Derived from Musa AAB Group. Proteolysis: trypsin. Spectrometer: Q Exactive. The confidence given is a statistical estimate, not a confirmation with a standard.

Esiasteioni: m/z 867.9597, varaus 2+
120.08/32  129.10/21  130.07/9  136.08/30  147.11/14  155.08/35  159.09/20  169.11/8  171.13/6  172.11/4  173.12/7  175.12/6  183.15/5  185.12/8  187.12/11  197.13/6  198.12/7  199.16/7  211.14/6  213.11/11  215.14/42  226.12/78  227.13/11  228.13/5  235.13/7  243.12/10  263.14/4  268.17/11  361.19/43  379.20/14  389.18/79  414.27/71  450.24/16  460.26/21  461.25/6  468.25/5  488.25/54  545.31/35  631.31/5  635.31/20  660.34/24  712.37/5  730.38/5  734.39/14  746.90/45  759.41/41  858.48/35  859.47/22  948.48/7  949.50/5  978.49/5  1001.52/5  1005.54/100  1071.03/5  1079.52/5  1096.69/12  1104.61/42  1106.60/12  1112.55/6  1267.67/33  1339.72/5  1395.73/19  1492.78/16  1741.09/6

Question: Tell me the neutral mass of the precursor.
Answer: 1733.905 Da, i.e. (m/z − 1.00728) × 2.

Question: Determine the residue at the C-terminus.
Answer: Lysine, K.

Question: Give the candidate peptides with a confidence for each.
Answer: ELPGAYVFVVDMPGLK - secure

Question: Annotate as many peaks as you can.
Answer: y9 1005.54, internal-PGAY 389.18, internal-PGA 226.12, y4 414.27, internal-PGAYV 488.25, y14(2+) 746.90, y10 1104.61, a2 215.14, y7 759.41, y8 858.48, y5 545.31, internal-PG 155.08, y11 1267.67, imm F 120.08, imm Y 136.08, y6 660.34, y1-H2O 129.10, y13 1395.73, y14 1492.78, b5-H2O 450.24, y1 147.11, b4-H2O 379.20, internal-LPG 268.17, internal-LP 211.14, b5 468.25, internal-LP-CO 183.15, b6 631.31, b7 730.38, b7-H2O 712.37, internal-YV 263.14

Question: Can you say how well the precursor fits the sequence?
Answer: Theory gives m/z 867.9604; the error is then -0.8 ppm.

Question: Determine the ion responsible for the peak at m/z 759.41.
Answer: m/z 759.41 is y7: the last 7 residues (VDMPGLK), charge 1+.